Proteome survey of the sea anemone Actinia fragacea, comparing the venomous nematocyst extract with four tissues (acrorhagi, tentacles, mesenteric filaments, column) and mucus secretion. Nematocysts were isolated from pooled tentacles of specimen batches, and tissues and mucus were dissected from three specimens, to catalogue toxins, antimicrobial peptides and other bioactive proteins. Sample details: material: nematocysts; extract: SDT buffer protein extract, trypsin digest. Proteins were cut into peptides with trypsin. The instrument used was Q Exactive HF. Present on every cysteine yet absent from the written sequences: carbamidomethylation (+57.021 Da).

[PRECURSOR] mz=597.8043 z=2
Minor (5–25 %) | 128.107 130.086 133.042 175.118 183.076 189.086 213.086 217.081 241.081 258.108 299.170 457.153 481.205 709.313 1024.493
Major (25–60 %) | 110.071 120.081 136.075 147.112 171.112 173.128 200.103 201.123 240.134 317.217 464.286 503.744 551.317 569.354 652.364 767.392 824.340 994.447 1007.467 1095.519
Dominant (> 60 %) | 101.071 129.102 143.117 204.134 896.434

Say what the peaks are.
y1 +K (147.112), y2 +G (204.134), y3 +I (317.217), y4 +F (464.286), y5 +S (551.317), y6 +T (652.364), y7 +D (767.392), y8 +E (896.434), y9 +Q (1024.493), y10 +A (1095.519), b2 +VA (171.112), b3 +Q (299.170), y1-H2O (129.102), y1-NH3 (130.086), y9-NH3 (1007.467), y9-H2O^2+ (503.744), a2 (143.117), TS internal (189.086), AQ internal (200.103), DT internal (217.081), QE internal (258.108), immonium Q (101.071), immonium F (120.081)

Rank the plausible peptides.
{"VAQEDTSFIGK": 0.99}